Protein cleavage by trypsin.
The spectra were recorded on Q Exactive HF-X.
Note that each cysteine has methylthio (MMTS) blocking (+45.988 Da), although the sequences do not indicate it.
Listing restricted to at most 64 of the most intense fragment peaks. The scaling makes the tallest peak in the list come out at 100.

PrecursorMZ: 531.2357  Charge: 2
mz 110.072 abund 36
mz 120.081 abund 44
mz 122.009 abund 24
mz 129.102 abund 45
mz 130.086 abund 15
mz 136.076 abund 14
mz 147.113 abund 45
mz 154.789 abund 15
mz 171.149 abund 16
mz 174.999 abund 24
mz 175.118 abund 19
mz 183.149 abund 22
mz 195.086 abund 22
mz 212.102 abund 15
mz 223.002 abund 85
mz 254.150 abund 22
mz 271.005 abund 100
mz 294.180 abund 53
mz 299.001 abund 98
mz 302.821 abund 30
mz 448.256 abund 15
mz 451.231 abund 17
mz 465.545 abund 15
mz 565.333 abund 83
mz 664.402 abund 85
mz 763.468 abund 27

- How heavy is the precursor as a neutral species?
  1060.457 Da, where the mass equals 2 times (m/z − 1.00728).

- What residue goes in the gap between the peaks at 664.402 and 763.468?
  The residue mass of valine (V) is 99.068, which matches the gap of 99.066.

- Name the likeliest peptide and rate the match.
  {"CCVVGTLFK": 0.99}

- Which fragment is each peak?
  y1 (147.113), y2 (294.180), y5 (565.333), y6 (664.402), y7 (763.468), b2 (299.001), y1-H2O (129.102), y1-NH3 (130.086), a1 (122.009), a2 (271.005), immonium F (120.081)

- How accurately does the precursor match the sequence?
  The error is -0.9 ppm, given a calculated m/z of 531.2362.

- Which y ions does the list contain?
  y1, y2, y5, y6 and y7.

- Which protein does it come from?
  DNA polymerase delta subunit 2 (POLD2, P49005), residues 91 to 99.

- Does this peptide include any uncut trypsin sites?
  Count: 0.